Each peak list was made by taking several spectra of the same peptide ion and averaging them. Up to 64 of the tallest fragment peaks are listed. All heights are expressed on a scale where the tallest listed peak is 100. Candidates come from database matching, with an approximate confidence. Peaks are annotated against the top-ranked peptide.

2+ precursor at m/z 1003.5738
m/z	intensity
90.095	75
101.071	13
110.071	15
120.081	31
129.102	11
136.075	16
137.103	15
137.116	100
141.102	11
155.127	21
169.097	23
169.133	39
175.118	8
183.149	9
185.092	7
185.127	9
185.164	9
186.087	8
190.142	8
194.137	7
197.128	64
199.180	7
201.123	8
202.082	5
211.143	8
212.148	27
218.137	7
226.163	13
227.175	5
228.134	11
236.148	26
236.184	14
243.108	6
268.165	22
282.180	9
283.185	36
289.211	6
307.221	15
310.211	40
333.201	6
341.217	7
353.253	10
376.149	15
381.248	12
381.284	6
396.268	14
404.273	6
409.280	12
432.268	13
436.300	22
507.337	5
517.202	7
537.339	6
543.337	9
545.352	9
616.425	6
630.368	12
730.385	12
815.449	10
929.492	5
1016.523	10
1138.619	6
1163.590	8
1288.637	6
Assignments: y1 +K[+8.0142] at 155.13; y2 +G at 212.15; y3 +A at 283.19; y4 +I at 396.27; y5 +F at 543.34; y6 +S at 630.37; y9 +GGA at 815.45; y10 +N at 929.49; y11 +S at 1016.52; y12 +F at 1163.59; b2 +VK[+8.0142] at 236.18; b3 +A at 307.22; b4 +P at 404.27; b6 +VI at 616.43; y1-H2O at 137.12; y2-H2O at 194.14; b3-H2O at 289.21; internal GGA at 186.09; internal APV at 268.17; internal PVI at 310.21; internal IVQ at 341.22; internal APVI at 381.25; internal PVIV at 409.28; internal PVIVQ at 537.34; Imm-Q at 101.07; Imm-F at 120.08
ID: VK[+8.0142]APVIVQFSNGGASFIAGK[+8.0142]
Assignment confidence: very strong
Mods: a heavy SILAC label on K2 and a heavy SILAC label on K20
Molecular formula: C80[13C]12H148N20[15N]4O25
Theoretical neutral mass: 2005.1331 Da
From protein: Fructose-bisphosphate aldolase class 2 (fbaA, P0AB71)
Residues: 53-72
Protein's organism: Escherichia coli
Order not fixed by the main ion series: V1-K2, V5-I6, V7-Q8, G12-A14

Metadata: The sample was sourced from Escherichia coli. The technique used to fragment the peptides was HCD.